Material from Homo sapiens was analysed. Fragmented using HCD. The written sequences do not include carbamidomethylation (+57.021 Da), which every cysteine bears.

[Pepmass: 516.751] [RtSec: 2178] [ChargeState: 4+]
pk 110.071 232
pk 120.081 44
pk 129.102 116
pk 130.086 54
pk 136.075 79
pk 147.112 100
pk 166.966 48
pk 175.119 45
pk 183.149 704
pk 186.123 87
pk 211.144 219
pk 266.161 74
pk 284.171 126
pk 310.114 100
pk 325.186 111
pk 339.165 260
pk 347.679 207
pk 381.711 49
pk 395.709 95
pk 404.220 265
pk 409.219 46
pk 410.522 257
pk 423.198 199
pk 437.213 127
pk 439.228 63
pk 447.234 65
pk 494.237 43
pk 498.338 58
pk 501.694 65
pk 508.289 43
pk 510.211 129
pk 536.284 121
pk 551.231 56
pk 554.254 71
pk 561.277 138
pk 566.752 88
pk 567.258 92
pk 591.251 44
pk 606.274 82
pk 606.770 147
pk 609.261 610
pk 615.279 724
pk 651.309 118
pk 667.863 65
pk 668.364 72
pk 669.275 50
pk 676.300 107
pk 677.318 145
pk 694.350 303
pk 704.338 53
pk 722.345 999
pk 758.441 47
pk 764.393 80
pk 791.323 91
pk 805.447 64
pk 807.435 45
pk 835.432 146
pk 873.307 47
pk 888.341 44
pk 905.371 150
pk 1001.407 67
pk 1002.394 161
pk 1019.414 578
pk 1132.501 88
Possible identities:
* ADIHGDLLPINNDDNYHK | secure, 99%
Elemental formula: C89H134N26O31
Calculated monoisotopic mass: 2062.9708 Da
Share of listed intensity explained: 79%
Bonds covered: 14 of 17
Protein: Partitioning defective 6 homolog beta (PARD6B, Q9BYG5)
Residues: 63-80
Neutral mass: 2062.975 Da
Marked peaks:
m/z 110.071: immonium H
m/z 129.102: y1-H2O
m/z 130.086: y1-NH3
m/z 136.075: immonium Y
m/z 147.112: y1
m/z 183.149: int. LP-CO
m/z 211.144: int. LP
m/z 266.161: y2-H2O
m/z 284.171: y2
m/z 310.114: int. HGD
m/z 325.186: int. PIN
m/z 409.219: a4
m/z 410.522: y10+++
m/z 423.198: int. DIHG
m/z 437.213: b4
m/z 439.228: int. PINN
m/z 447.234: y3
m/z 494.237: b5
m/z 501.694: y8-NH3++
m/z 510.211: y8++
m/z 554.254: int. PINND
m/z 561.277: y4
m/z 566.752: y9++
m/z 567.258: y9++ isotope
m/z 591.251: b6-H2O
m/z 606.274: y10-H2O++
m/z 606.770: y10-NH3++
m/z 609.261: b6
m/z 615.279: y10++
m/z 676.300: y5
m/z 694.350: a7
m/z 704.338: b7-H2O
m/z 722.345: b7
m/z 791.323: y6
m/z 807.435: a8
m/z 835.432: b8
m/z 888.341: y7-NH3
m/z 905.371: y7
m/z 1001.407: y8-H2O
m/z 1002.394: y8-NH3
m/z 1019.414: y8
m/z 1132.501: y9